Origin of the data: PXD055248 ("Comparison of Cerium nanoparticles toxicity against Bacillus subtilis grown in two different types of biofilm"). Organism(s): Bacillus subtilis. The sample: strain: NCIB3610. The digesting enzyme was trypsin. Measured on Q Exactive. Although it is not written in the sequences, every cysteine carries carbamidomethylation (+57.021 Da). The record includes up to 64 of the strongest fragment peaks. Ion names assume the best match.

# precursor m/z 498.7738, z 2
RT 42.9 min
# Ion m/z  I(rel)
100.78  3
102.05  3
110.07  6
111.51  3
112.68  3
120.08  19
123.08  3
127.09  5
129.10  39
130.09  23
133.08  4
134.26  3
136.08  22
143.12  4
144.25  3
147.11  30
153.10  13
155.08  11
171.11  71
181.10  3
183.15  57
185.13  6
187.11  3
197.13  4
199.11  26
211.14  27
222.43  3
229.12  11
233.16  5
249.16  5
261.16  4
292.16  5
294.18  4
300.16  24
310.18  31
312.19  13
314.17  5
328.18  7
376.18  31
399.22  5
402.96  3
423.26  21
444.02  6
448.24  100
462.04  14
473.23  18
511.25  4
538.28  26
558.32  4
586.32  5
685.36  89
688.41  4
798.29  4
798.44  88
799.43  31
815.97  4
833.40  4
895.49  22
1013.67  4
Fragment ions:
120.08  imm. F
129.10  y1-H2O
130.09  y1-NH3
136.08  imm. Y
147.11  y1
171.11  a2
181.10  b2-H2O
183.15  internal-PL-CO
199.11  b2
211.14  internal-PL
229.12  internal-DL
233.16  internal-LF-CO
261.16  internal-LF
292.16  y2-H2O
294.18  b3-H2O
310.18  y2
312.19  b3
423.26  y3
448.24  y7^2
538.28  y4
685.36  y5
798.44  y6
895.49  y7
Potential peptides: {"TPLFDLYK": "confident"}
Chemical formula: C49H73N9O13
Mass error: +0.3 ppm
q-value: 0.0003
Species: Bacillus subtilis
Stretches of unproven order: none